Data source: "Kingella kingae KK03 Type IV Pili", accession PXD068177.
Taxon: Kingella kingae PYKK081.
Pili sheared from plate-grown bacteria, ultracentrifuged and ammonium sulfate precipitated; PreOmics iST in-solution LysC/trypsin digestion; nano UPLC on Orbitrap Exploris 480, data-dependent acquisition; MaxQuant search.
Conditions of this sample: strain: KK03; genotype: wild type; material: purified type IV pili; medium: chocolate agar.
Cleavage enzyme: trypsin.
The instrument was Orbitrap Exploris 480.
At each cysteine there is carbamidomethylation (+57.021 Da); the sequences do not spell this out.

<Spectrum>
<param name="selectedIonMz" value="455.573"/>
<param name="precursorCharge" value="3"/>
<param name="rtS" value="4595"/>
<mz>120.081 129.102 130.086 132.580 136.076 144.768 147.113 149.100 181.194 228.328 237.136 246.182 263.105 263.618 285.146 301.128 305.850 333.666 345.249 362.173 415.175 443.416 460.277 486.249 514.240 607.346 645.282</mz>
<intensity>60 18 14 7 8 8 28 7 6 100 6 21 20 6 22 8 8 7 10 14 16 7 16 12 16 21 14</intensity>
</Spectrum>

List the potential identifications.
GGYHVMIFDVVK - 99%

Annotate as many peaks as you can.
147.113 → y1 +K
246.182 → y2 +V
345.249 → y3 +V
460.277 → y4 +D
607.346 → y5 +F
415.175 → b4
514.240 → b5 +V
645.282 → b6 +M
129.102 → y1-H2O
130.086 → y1-NH3
486.249 → a5
237.136 → HV internal
263.105 → FD internal
301.128 → YH internal
362.173 → FDV internal
120.081 → immonium F
136.076 → immonium Y

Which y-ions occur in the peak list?
y1, y2, y3, y4 and y5.